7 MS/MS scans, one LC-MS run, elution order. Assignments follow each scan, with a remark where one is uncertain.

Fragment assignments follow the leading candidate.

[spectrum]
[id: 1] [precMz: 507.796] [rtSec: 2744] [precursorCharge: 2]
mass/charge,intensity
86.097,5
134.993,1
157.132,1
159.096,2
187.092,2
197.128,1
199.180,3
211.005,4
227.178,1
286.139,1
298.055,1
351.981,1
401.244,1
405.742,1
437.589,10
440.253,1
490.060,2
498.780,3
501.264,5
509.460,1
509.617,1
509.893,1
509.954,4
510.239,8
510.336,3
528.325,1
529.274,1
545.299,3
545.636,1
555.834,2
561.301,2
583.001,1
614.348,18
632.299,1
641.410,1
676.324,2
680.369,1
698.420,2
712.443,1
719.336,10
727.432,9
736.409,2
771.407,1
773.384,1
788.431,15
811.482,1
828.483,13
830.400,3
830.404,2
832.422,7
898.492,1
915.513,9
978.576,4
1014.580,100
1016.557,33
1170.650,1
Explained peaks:
immonium L/I 86.097
b4 401.244
y7-H2O(2+) 405.742
y4 501.264
y5 614.348
y6 727.432
y7 828.483
y8-NH3 898.492
y8 915.513
p 1014.580
Best candidate: VSTILEQPK (99%)
Modifications: none; Calculated monoisotopic mass: 1013.5757 Da; Taxon: Pseudomonas fluorescens; Residues the ladder does not order: E6-K9

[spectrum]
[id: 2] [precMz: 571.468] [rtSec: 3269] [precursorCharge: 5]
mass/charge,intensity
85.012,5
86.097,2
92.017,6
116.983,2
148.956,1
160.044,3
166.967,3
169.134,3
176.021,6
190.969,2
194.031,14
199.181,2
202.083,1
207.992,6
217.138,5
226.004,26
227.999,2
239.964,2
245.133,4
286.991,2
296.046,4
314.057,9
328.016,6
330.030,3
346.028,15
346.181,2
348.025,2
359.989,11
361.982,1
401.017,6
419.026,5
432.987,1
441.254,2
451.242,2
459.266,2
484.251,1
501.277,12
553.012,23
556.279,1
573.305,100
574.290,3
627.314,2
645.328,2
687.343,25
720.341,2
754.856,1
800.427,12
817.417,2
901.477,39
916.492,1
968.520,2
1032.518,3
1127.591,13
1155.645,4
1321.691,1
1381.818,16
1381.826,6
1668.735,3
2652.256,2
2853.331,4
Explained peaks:
immonium L/I 86.097
b2 202.083
y12(2+) 754.856
y8 968.520
y13 1668.735
y22 2652.256
p 2853.331
Best candidate: SNLC(cam)KPLGTDVC(cam)NEC(cam)HPFYTGKQK (60%)

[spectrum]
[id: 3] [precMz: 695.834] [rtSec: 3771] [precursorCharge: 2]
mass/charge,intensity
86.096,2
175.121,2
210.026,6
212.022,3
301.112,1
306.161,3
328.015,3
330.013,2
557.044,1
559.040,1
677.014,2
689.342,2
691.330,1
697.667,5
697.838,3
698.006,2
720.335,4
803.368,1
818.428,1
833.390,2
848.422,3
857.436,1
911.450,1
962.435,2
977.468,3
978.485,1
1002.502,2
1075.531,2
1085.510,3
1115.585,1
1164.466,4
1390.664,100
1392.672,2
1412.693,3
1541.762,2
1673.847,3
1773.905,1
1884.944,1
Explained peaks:
immonium L/I 86.096
y1 175.121
b4 301.112
y2 306.161
y6 720.335
y7 848.422
y8 977.468
b11 1085.510
p 1390.664
Best candidate: AGGDIEKAIDDMR (90%)
Modifications: none; Calculated monoisotopic mass: 1389.6558 Da; Taxon: Pseudomonas fluorescens; Residues the ladder does not order: A1-D4, A8-D11

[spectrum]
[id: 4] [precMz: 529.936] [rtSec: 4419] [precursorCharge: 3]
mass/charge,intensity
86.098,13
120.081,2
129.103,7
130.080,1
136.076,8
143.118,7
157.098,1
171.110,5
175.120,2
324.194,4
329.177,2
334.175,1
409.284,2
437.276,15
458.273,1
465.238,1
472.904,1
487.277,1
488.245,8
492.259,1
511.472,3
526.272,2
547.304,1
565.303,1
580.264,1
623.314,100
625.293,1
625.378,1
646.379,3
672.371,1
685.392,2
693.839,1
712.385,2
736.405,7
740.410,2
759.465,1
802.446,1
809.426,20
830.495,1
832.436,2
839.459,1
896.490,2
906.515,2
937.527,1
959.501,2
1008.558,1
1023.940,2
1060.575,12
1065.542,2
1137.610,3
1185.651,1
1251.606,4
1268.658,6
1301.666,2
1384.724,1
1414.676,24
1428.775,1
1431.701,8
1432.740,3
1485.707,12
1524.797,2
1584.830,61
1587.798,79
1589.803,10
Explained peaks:
immonium F 120.081
a2 129.103
immonium Y 136.076
b2 157.098
y1 175.120
y5-H2O 547.304
y5 565.303
b12-NH3(2+) 625.293
y6 712.385
y7 809.426
y8 937.527
y9 1008.558
y10 1137.610
y11-NH3 1251.606
y11 1268.658
y12-NH3 1414.676
y12 1431.701
p 1587.798
Best candidate: GVYMEAKPFSVGFR (90%); alternatively GVFM(ox)EAKPFSVGFR (5%)
The fragments do not clearly separate these candidates.
Modifications: none; Calculated monoisotopic mass: 1586.7915 Da; Residues the ladder does not order: G1-V2, S10-F13

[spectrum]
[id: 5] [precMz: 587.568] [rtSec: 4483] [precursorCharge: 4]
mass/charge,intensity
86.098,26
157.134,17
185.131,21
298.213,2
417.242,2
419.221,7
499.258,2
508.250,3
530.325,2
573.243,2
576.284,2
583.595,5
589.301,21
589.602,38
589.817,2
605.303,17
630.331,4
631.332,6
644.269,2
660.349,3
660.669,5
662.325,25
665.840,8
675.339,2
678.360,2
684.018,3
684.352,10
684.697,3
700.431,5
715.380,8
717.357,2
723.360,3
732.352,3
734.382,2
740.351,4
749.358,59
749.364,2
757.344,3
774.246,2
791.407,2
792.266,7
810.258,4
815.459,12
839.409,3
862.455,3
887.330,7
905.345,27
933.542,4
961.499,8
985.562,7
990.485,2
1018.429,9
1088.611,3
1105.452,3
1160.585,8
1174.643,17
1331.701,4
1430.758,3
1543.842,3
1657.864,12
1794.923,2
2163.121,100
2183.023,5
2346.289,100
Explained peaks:
immonium L/I 86.098
a2 157.134
b2 185.131
b3 298.213
y9(2+) 499.258
y11(2+) 630.331
y17(3+) 631.332
y18(3+) 660.349
y12(2+) 665.840
y19(3+) 684.018
y13(2+) 715.380
b11 1088.611
y10 1160.585
y15 1657.864
y16 1794.923
y20 2163.121
Best candidate: ALLASPHDIVAVYTQPDRPAGR (99%)
Modifications: none; Calculated monoisotopic mass: 2346.2444 Da; Taxon: Pseudomonas fluorescens; Residues the ladder does not order: A1-L2, D8-I9, T14-R22

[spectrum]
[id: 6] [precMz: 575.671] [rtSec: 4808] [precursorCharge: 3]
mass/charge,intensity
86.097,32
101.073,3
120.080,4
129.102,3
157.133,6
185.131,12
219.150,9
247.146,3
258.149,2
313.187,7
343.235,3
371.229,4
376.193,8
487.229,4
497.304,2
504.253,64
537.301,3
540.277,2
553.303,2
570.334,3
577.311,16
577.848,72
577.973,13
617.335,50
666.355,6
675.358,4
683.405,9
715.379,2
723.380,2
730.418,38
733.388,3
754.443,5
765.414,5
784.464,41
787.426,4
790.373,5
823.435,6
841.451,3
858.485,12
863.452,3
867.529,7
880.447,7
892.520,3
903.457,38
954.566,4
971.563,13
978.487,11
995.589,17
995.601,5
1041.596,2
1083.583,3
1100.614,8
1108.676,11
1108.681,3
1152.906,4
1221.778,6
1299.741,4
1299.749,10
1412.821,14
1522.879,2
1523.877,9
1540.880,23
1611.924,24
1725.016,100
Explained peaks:
immonium L/I 86.097
a2 157.133
b2 185.131
b3 313.187
int KEL 371.229
y3 376.193
y4-NH3 487.229
b5 497.304
y4 504.253
y5 617.335
y6 730.418
b7 754.443
y7-NH3 841.451
y7 858.485
b8 867.529
y8 971.563
b9 995.589
y9-NH3 1083.583
y9 1100.614
b10 1108.676
y11 1299.741
y12 1412.821
y13-H2O 1522.879
y13-NH3 1523.877
y13 1540.880
y14 1611.924
Best candidate: IAQIAKELQLLQSNR (99%)
Modifications: none; Calculated monoisotopic mass: 1723.9945 Da; Residues the ladder does not order: S13-R15

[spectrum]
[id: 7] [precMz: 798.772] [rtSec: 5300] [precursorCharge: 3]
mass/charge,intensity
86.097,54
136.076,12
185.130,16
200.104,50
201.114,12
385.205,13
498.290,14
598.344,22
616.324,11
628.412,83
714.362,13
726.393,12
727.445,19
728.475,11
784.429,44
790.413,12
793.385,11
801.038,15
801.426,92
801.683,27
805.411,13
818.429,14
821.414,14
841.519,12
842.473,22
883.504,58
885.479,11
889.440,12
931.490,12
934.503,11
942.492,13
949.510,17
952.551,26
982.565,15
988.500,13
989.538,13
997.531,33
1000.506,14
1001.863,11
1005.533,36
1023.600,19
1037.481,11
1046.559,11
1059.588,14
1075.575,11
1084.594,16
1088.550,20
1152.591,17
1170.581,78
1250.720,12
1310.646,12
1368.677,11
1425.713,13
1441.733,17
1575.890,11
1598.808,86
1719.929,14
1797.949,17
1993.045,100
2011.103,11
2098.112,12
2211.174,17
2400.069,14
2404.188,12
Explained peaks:
immonium L/I 86.097
b2 185.130
b4 385.205
b5 498.290
y6 628.412
y8 841.519
y9-NH3 952.551
y19(2+) 1005.533
y10 1084.594
b14 1425.713
y14 1441.733
y17 1797.949
y19-NH3 1993.045
Best candidate: ALEALVDLKGDNADQNVGIAVLR (90%)
Modifications: none; Calculated monoisotopic mass: 2393.2914 Da; Taxon: Pseudomonas fluorescens; Residues the ladder does not order: A1-L2, E3-A4, D7-K9, G10-A13, N16-V17, G18-R23

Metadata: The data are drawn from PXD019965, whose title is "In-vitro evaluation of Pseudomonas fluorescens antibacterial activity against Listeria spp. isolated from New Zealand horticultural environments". In terms of species, the sample is from Pseudomonas fluorescens. The sample: material: cells; medium: BHI broth; time: 24 h growth; extract: whole-cell lysate, tryptic digest. Digestion of the proteins employed trypsin. Instrument used: TripleTOF 6600.